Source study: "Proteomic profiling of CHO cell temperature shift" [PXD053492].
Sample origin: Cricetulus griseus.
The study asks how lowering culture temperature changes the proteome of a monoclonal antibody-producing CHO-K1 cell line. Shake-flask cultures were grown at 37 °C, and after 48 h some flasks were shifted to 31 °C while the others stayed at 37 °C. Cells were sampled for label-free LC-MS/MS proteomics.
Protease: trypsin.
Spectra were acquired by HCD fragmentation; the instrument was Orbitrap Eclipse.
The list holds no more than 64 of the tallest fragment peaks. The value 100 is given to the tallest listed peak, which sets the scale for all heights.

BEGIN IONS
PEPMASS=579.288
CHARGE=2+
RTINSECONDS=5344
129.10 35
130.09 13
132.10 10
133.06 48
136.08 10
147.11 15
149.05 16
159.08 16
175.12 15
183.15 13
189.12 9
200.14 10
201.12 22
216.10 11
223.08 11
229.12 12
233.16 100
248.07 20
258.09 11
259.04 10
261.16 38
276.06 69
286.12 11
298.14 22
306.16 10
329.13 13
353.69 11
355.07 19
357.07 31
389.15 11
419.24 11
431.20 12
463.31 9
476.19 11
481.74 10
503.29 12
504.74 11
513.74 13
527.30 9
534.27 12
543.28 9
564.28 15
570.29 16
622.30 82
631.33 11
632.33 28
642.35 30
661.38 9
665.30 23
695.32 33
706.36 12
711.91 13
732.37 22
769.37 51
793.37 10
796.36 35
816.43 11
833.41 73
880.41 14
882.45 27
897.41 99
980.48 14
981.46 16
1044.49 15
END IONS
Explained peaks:
m/z 233.16: a2
m/z 897.41: y7
m/z 833.41: y7-CH4SO
m/z 261.16: b2
m/z 796.36: y6
m/z 695.32: y5
m/z 732.37: y6-CH4SO
m/z 570.29: parent-H2O(2+)
m/z 175.12: y1
m/z 1044.49: y8
m/z 513.74: y8-H2O(2+)
m/z 419.24: y3
m/z 631.33: y5-CH4SO
m/z 306.16: y2
Assignment: LFTTM[+15.9949]ELMR (75%); else LFTTMELM[+15.9949]R (25%)
Neutral mass: 1156.561 Da